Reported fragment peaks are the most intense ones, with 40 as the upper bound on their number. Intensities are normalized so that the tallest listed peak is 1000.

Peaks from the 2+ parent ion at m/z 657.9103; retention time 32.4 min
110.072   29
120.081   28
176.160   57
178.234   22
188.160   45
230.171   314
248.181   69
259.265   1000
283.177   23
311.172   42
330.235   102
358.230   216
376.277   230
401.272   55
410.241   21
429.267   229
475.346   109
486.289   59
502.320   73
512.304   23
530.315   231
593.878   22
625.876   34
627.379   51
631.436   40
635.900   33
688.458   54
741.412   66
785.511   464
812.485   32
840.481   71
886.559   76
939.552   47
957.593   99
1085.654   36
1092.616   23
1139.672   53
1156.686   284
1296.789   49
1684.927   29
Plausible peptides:
1. [+229.1629]-QATPGGVVK[+229.1629] (0.99)
Modified residues: a TMT 6/10/11-plex tag on the N-terminus and a TMT 6/10/11-plex tag on K9
Molecular formula: C53[13C]8H105N13[15N]2O16
Explained intensity: 57%
Bond coverage: 8 of 8
From protein: Large ribosomal subunit protein uL14 (rplN, P12875)
Matched peaks: cleaved tag (230.171) | int PGGV (311.172) | a1+ (330.235) | b1+ (358.230) | y1+ (376.277) | a2+ (401.272) | int PGGVV (410.241) | b2+ (429.267) | y2+ (475.346) | a3+ (502.320) | b3-H2O+ (512.304) | b3+ (530.315) | y4+ (631.436) | y5+ (688.458) | b6+ (741.412) | y6+ (785.511) | a7+ (812.485) | b7+ (840.481) | y7+ (886.559) | b8+ (939.552) | y8+ (957.593)

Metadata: Source species: Bacillus subtilis PY79. Recorded for this sample: strain: PY79; material: mature spores; extract: high pH reversed-phase peptide fraction; fraction: 5. The peptides come from proteins digested with trypsin. The instrument in this experiment was Orbitrap Fusion.